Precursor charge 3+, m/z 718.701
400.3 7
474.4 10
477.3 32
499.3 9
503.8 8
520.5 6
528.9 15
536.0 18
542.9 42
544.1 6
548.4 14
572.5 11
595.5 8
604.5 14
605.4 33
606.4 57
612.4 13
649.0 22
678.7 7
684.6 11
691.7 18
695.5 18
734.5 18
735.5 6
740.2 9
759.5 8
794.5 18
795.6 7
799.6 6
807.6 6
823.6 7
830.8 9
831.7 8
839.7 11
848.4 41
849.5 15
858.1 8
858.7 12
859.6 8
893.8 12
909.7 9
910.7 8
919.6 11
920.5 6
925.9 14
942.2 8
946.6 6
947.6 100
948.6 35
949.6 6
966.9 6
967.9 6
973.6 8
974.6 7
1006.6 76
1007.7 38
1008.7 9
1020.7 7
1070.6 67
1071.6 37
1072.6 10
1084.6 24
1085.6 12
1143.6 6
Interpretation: (itraq8)-GDQENVHPDVM(ox)LVQPR
Confidence: very strong
Elemental formula: C84[13C]7H148N27[15N]O30S | Monoisotopic mass: 2153.0842 Da | Explained intensity: 55% | Neutral mass: 2153.081 Da
Fragment matches: 400.3 is y3; 499.3 is y4; 612.4 is y5; 759.5 is y6; 973.6 is y8; 1070.6 is y9; 536.0 is y9 2+; 604.5 is y10 2+; 839.7 is y14 2+; 477.3 is b2; 605.4 is b3; 734.5 is b4; 848.4 is b5; 947.6 is b6; 1084.6 is b7; 542.9 is b7 2+; 649.0 is b9 2+; 942.2 is b14 2+; 919.6 is a6; 474.4 is y12 3+ or b6 2+; 595.5 is y10-H2O 2+ or y5-NH3; 735.5 is b4 isotope; 849.5 is b5 isotope; 948.6 is b6 isotope; 1071.6 is y9 isotope; 1085.6 is b7 isotope

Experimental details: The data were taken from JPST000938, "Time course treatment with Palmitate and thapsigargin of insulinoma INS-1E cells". The sample was obtained from Rattus rattus. Conditions of this sample: material: INS-1E insulinoma cells; strain: INS-1E. Digestion enzyme: trypsin. Mass spectrometer: LTQ Orbitrap Velos. Fragmentation method: CID. Expect fragment mass errors of up to 0.5 m/z.